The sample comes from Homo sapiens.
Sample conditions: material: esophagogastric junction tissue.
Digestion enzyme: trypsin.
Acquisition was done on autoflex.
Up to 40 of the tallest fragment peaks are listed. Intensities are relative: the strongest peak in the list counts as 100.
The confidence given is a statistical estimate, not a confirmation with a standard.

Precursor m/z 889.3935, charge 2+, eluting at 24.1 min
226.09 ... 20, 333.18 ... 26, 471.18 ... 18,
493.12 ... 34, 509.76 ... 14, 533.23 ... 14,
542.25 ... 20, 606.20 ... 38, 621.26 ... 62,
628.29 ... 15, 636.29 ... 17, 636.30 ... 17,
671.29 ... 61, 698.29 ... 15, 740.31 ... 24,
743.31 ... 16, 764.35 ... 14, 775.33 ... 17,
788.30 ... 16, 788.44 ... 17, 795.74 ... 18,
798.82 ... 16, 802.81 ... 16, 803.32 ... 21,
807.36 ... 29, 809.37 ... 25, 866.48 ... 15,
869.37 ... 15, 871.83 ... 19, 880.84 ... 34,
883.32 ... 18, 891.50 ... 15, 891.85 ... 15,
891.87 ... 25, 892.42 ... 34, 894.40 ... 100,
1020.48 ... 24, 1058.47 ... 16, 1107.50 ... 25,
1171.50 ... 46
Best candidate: (+26.02)-VSEEAESQQQWDTSK
Assignment confidence: 0.40
Fragment matches:
226.09 ... 20 (?), 333.18 ... 26 (?), 471.18 ... 18 (?),
493.12 ... 34 (?), 509.76 ... 14 (?), 533.23 ... 14 (?),
542.25 ... 20 (b5), 606.20 ... 38 (?), 621.26 ... 62 (?),
628.29 ... 15 (?), 636.29 ... 17 (?), 636.30 ... 17 (y5),
671.29 ... 61 (b6), 698.29 ... 15 (?), 740.31 ... 24 (b7-H2O),
743.31 ... 16 (?), 764.35 ... 14 (y6), 775.33 ... 17 (?),
788.30 ... 16 (?), 788.44 ... 17 (?), 795.74 ... 18 (?),
798.82 ... 16 (?), 802.81 ... 16 (?), 803.32 ... 21 (?),
807.36 ... 29 (?), 809.37 ... 25 (?), 866.48 ... 15 (?),
869.37 ... 15 (?), 871.83 ... 19 (?), 880.84 ... 34 (?),
883.32 ... 18 (?), 891.50 ... 15 (?), 891.85 ... 15 (?),
891.87 ... 25 (?), 892.42 ... 34 (y7), 894.40 ... 100 (?),
1020.48 ... 24 (y8), 1058.47 ... 16 (?), 1107.50 ... 25 (y9),
1171.50 ... 46 (?)